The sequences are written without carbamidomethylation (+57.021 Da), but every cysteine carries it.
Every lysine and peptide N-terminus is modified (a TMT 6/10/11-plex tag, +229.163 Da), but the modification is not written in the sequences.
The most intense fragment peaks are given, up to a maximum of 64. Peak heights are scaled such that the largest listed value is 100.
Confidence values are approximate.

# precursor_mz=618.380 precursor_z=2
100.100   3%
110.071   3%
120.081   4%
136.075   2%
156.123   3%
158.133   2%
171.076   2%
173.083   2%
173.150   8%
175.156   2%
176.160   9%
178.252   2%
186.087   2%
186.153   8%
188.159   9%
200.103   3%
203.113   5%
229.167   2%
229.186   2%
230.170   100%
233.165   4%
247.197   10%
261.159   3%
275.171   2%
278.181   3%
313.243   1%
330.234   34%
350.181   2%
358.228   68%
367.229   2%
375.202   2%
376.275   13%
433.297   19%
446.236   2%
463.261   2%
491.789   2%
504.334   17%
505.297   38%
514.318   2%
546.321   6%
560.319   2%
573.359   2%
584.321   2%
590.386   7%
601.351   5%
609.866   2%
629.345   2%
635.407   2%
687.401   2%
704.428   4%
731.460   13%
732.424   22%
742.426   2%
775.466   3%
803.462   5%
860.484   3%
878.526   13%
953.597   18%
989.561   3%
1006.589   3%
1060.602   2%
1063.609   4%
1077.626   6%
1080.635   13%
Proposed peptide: QFLNAGK (prob. 95%)
Formula: C51[13C]8H96N12[15N]2O14 | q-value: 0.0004 | Neutral mass: 1234.745 Da
Matched peaks: y1 = 376.28, y2 = 433.30, y3 = 504.33, y5 = 731.46, y6 = 878.53, b1 = 358.23, b2 = 505.30, b4 = 732.42, b5 = 803.46, b6 = 860.48, b3-NH3 = 601.35, a1 = 330.23, a3 = 590.39, a4 = 704.43, a5 = 775.47, precursor-NH3 2+ = 609.87, int(NA) = 186.09, int(FL-CO) = 233.17, int(FL) = 261.16, int(FLN) = 375.20, int(FLNA) = 446.24, Imm-F = 120.08, intact tag = 230.17

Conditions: Material from Homo sapiens was analysed. Recorded for this sample: material: secretome (cell culture supernatant). The digest was prepared with trypsin. These spectra were measured on Q Exactive.